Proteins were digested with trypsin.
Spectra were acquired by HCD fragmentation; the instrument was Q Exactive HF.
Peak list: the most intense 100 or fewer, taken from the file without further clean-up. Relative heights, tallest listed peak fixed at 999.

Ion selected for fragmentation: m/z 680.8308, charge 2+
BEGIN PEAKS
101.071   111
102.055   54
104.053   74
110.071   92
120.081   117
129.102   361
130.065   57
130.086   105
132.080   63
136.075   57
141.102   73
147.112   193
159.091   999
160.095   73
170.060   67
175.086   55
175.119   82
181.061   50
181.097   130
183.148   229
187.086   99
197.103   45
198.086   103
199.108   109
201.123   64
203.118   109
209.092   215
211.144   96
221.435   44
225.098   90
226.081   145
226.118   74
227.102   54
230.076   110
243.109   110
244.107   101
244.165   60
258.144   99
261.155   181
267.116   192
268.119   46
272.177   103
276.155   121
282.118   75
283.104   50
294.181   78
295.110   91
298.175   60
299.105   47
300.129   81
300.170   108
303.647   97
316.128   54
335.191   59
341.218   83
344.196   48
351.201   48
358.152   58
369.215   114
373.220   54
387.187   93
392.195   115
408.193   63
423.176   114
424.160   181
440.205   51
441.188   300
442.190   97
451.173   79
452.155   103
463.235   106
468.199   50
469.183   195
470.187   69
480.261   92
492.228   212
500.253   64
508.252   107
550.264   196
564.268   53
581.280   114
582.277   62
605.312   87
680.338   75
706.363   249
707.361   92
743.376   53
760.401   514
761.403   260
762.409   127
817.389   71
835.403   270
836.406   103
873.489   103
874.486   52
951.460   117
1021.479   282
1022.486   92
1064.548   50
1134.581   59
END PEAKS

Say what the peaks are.
  102.055 a1
  129.102 y1-H2O
  130.086 y1-NH3
  147.112 y1
  159.091 immonium W
  160.095 immonium W M+1
  199.108 a2
  209.092 b2-H2O
  227.102 b2
  258.144 y2-H2O
  276.155 y2
  387.187 y3-H2O
  492.228 y4
  508.252 b4-H2O
  605.312 y5
  706.363 y6
  707.361 y6 M+1
  817.389 y7-H2O
  835.403 y7
  836.406 y7 M+1
  1021.479 y8
  1022.486 y8 M+1

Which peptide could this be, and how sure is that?
1) EPIWETLSEEK (prob. 0.99)
Likely co-fragmented peptide: QNGWLPISAMNK [z=2] - b2 243.109, y2 261.155, b3 300.129, y3 392.195, y4 463.235, y5 550.264, y7 760.401, y8 873.489